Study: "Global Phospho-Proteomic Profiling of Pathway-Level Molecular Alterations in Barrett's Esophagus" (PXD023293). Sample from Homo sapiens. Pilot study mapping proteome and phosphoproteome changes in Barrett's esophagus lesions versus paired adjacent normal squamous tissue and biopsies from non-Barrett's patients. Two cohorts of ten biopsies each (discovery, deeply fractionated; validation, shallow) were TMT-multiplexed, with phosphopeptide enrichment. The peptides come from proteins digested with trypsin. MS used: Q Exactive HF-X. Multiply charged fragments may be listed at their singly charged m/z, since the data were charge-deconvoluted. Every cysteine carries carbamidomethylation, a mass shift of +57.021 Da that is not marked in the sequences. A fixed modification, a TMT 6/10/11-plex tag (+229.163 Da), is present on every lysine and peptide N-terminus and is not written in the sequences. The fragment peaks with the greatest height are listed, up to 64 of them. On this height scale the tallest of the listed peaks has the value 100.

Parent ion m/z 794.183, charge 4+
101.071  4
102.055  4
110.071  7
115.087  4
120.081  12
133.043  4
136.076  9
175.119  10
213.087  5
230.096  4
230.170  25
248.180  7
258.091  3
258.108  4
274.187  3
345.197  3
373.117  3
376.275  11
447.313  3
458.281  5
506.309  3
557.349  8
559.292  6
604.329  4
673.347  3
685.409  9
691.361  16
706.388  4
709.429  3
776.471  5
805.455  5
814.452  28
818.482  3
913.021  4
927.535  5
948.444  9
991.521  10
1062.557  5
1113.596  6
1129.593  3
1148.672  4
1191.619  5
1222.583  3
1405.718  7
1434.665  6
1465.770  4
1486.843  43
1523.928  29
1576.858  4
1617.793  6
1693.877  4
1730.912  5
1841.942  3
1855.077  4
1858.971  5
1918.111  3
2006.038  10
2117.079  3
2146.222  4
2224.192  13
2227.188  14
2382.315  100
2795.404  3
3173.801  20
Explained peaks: [(175.119, "y1 +R"), (1486.843, "y11"), (1730.912, "y13 +ED"), (1858.971, "y14 +Q"), (2006.038, "y15 +F"), (458.281, "b2 +EV"), (557.349, "b3 +V"), (685.409, "b4 +Q"), (814.452, "b5 +E"), (927.535, "b6 +I"), (1841.942, "y14-NH3"), (2117.079, "y16-NH3"), (101.071, "Imm-Q"), (102.055, "Imm-E"), (120.081, "Imm-F"), (230.170, "whole tag")]
Putative peptide: EVVQEILQFQEDPQTKEEVASLR (0.90)
Modifications: only the fixed ones; From protein: Periplakin (PPL, O60437); Location: 1290-1312; Precursor neutral mass: 3172.703 Da; Order not fixed by the main ion series: E1-V2, L7-Q8, E11-D12, P13-L22